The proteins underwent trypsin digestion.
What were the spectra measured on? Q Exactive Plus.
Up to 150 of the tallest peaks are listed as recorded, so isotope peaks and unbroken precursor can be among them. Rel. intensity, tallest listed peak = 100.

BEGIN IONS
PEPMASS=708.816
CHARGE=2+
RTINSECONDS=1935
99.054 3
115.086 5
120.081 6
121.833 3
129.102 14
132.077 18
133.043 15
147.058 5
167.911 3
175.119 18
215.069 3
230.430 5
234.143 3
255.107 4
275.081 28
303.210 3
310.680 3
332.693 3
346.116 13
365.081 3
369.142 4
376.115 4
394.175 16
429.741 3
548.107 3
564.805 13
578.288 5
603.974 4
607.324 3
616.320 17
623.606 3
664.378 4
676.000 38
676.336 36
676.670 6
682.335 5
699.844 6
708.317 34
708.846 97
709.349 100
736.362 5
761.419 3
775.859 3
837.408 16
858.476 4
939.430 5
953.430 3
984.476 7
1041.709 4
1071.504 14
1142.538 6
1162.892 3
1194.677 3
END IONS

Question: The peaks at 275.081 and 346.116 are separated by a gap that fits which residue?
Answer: The peaks are 71.035 apart, matching alanine (A) with residue mass 71.037.

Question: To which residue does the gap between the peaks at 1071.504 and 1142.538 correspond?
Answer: The distance between the peaks is 71.034, which fits the residue mass of alanine (A), 71.037.

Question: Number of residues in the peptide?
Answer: Residue count: 13.

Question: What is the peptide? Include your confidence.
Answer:
1. NC(cam)ASFTSAALC(cam)SK | 0.99

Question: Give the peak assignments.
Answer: 120.081 -> immonium F, 129.102 -> y1-H2O, 133.043 -> immonium C(cam), 234.143 -> y2, 275.081 -> b2, 346.116 -> b3, 394.175 -> y3, 578.288 -> y5, 736.362 -> y7, 837.408 -> y8, 984.476 -> y9, 1071.504 -> y10, 1142.538 -> y11

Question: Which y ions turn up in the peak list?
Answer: y2, y3, y5, y7, y8, y9, y10 and y11.

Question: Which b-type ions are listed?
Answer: b2 and b3.

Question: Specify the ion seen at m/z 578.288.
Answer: The peak at m/z 578.288 comes from y5, that is, the last 5 residues (ALCSK), charge 1+.

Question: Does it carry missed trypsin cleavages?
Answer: None present.